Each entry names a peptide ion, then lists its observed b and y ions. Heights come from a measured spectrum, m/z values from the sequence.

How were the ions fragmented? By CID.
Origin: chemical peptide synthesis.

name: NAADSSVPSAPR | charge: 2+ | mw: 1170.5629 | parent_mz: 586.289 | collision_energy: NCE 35
m/e	Abund	label
186.087	4	b2
257.124	5	b3
272.172	8	y2
343.209	2	y3
372.151	6	b4
430.241	2	y4
459.183	6	b5
493.749	1	y10^2
527.294	100	y5
529.267	3	y11^2
546.215	6	b6
626.362	11	y6
645.284	39	b7
713.394	8	y7
800.426	11	y8
829.369	1	b9
900.406	7	b10
915.453	17	y9
986.490	11	y10

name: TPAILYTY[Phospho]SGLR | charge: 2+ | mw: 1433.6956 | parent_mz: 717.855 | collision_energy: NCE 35
m/e	Abund	label
270.145	16	b3
288.203	2	y2
345.224	4	y3
383.229	23	b4
432.257	7	y4
470.202	1	y7^2
496.313	23	b5
526.744	3	y8^2
618.805	4	y10^2
659.376	12	b6
667.331	11	y11^2
675.286	20	y5
760.424	4	b7
776.334	43	y6
939.397	100	y7
1003.454	3	b8
1052.481	84	y8
1090.486	2	b9
1147.507	2	b10
1165.565	14	y9
1236.602	6	y10
1260.591	3	b11

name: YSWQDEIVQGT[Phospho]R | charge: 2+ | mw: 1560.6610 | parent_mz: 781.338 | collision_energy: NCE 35
m/e	Abund	label
251.103	1	b2
356.133	2	y2
377.186	2	y6^2
413.154	25	y3
437.182	8	b3
441.708	2	y7^2
499.221	2	y8^2
541.213	20	y4
563.250	7	y9^2
565.241	21	b4
640.281	100	y5
656.290	97	y10^2
680.267	24	b5
699.806	20	y11^2
753.365	42	y6
809.310	8	b6
882.408	25	y7
922.394	29	b7
997.435	70	y8
1021.463	30	b8
1125.494	7	y9
1149.521	26	b9
1206.543	5	b10
1311.573	6	y10

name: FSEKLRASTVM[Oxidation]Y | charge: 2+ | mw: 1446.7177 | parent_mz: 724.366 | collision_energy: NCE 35
m/e	Abund	label
235.108	2	b2
329.117	32	y2
364.150	5	b3
428.185	5	y3
460.253	5	b8^2
478.747	11	y8^2
492.245	5	b4
510.777	7	b9^2
529.233	7	y4
542.795	68	y9^2
560.311	16	b10^2
605.329	7	b5
607.316	14	y10^2
616.265	7	y5
633.829	100	b11^2
650.832	11	y11^2
687.302	2	y6
761.430	9	b6
832.468	9	b7
843.403	16	y7
919.500	11	b8
956.487	16	y8
1020.547	9	b9
1084.582	5	y9
1119.616	45	b10

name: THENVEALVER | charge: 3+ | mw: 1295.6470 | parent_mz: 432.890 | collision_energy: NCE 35
m/e	Abund	label
175.119	5	y1
202.119	5	y3^2
258.661	20	y4^2
291.138	8	b5^2
294.179	30	y5^2
304.162	34	y2
355.659	61	b6^2
358.701	16	y6^2
368.156	8	b3
391.177	55	b7^2
403.230	100	y3
408.235	3	y7^2
447.719	89	b8^2
482.199	9	b4
497.254	42	b9^2
516.314	41	y4
561.775	8	b10^2
581.268	23	b5
587.351	61	y5
710.310	22	b6
716.394	8	y6
781.348	27	b7
894.432	5	b8

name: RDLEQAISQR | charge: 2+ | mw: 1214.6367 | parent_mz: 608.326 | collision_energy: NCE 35
m/e	Abund	label
175.119	12	y1
272.135	33	b2
303.178	8	y2
321.664	4	b5^2
351.698	2	y6^2
357.182	12	b6^2
385.219	13	b3
390.210	18	y3
413.725	5	b7^2
416.220	28	y7^2
457.241	7	b8^2
503.294	20	y4
514.262	84	b4
521.270	5	b9^2
530.275	8	y9^2
574.331	27	y5
642.321	29	b5
702.389	88	y6
713.358	54	b6
826.442	100	b7
831.432	31	y7
913.474	31	b8
944.516	84	y8
1041.532	58	b9
1059.543	63	y9

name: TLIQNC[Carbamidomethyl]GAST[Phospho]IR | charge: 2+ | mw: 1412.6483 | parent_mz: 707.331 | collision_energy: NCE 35
m/e	Abund	label
215.139	8	b2
288.203	20	y2
328.223	11	b3
422.673	2	y7^2
456.282	8	b4
469.217	15	y3
479.694	2	y8^2
543.724	23	y9^2
556.249	32	y4
570.325	12	b5
600.266	100	y10^2
627.286	24	y5
656.808	4	y11^2
684.308	37	y6
730.355	5	b6
787.377	4	b7
844.338	17	y7
858.414	16	b8
945.446	5	b9
958.381	43	y8
1086.440	9	y9
1126.460	2	b10
1199.524	11	y10
1239.544	6	b11

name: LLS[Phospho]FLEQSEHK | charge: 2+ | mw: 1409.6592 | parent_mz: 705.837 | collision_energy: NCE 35
m/e	Abund	label
227.175	16	b2
284.172	19	y2
314.656	8	y5^2
379.177	2	y6^2
394.174	16	b3
413.214	14	y3
500.246	69	y4
509.254	30	y8^2
541.242	14	b4
592.753	100	y9^2
628.305	65	y5
632.784	16	b10^2
649.295	72	y10^2
654.326	12	b5
757.348	97	y6
783.369	5	b6
870.432	66	y7
911.427	5	b7
998.459	3	b8
1017.500	80	y8
1127.502	4	b9
1184.498	25	y9
1264.561	18	b10